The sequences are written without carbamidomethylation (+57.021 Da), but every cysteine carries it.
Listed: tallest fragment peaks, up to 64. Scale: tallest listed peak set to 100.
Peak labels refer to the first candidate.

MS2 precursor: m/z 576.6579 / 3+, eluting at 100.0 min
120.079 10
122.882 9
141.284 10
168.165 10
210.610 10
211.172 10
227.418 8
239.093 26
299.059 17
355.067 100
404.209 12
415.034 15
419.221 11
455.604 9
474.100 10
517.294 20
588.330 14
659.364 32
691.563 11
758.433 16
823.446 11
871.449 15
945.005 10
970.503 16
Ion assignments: y4 at 404.209, y5 at 517.294, y6 at 588.330, y7 at 659.364, y8 at 758.433, b8 at 871.449, F immonium at 120.079
Best candidate: FPLEVVDAVVAAIGAEK
Certainty: 90%
Other possibilities: nothing close
Modifications: none; Calculated monoisotopic mass: 1726.9505 Da; Precursor mass error: +0.8 ppm; Explained intensity: 29%; Cleavages seen: 6 of 16; Source protein: NADH:flavin oxidoreductase/NADH oxidase N-terminal domain-containing protein (AXG93_4123s1130, A0A176WJK5); Protein's organism: Marchantia polymorpha; Observed mass: 1726.952 Da

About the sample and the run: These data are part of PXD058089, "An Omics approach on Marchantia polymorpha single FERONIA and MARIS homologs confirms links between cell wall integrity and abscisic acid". The sample material stems from Marchantia polymorpha. Recorded for this sample: run type: fraction series; material: thallus with rhizoids; pooled conditions: Tak-1, Tak-2, Mpfer-1, Mpmri-1; extract: strong cation exchange fractionation; fraction: SCX fraction 8. The peptides come from proteins digested with trypsin. The instrument in this experiment was Q Exactive Plus; ions were fragmented by HCD.